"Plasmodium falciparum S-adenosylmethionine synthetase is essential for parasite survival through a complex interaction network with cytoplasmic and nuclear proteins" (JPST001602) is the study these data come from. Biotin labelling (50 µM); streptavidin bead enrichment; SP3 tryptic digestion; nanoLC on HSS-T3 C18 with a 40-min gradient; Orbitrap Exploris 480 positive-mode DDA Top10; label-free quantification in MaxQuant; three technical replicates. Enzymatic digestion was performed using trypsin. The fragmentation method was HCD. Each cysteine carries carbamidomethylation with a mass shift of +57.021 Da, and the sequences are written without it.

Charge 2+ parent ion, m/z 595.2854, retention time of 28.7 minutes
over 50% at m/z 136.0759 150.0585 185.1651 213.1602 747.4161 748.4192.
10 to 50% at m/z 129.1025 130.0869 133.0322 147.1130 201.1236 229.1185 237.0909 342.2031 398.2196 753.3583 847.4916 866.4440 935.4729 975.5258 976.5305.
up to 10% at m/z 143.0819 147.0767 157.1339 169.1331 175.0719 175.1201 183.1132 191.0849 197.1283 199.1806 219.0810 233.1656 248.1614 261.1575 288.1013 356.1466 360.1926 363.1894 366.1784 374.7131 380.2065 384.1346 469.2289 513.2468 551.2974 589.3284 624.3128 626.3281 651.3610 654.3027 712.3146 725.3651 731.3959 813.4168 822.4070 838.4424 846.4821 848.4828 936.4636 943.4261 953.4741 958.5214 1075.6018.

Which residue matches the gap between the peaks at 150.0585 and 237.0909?
Delta = 87.0324; match: serine (S) (residue mass 87.0320).

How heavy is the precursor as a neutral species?
1188.556 Da, from (m/z − 1.00728) × 2.

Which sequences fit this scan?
{"LFHPEEISSM": "almost certain, 99%"}

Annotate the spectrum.
150.06	y1
219.08	y2-H2O
233.17	a2
237.09	y2
261.16	b2
356.15	int PEE
380.21	b3-H2O
398.22	b3
469.23	int PEEI
624.31	b5
725.37	a6
753.36	b6
838.44	a7
866.44	b7
953.47	b8